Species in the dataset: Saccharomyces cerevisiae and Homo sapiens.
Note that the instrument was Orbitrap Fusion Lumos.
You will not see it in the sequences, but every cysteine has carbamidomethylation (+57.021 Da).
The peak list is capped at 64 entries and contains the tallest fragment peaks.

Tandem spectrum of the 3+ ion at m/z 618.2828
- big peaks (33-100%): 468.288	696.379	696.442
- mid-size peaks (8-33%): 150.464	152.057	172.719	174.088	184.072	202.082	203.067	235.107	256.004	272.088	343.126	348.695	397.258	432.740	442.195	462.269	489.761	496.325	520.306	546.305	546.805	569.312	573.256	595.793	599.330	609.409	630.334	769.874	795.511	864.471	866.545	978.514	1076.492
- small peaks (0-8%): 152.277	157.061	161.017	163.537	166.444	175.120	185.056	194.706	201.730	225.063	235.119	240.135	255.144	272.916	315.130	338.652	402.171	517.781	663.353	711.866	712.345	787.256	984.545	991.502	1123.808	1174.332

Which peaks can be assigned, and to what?
* 175.120 = y1
* 462.269 = y4
* 599.330 = y5
* 696.379 = y6
* 348.695 = y6(2+)
* 1076.492 = y9
* 712.345 = y12(2+)
* 202.082 = b2
* 864.471 = y8-H3PO4
* 432.740 = y8-H3PO4(2+)
* 978.514 = y9-H3PO4
* 489.761 = y9-H3PO4(2+)
* 546.305 = y10-H3PO4(2+)
* 663.353 = y12-H3PO4(2+)
* 184.072 = b2-H2O
* 185.056 = b2-NH3
* 174.088 = a2
* 546.805 = y10-H3PO4(2+) M+1

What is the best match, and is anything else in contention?
NSNNSFLNS(ph)VPHSVTR
Est. probability: 0.99
Competing matches: none close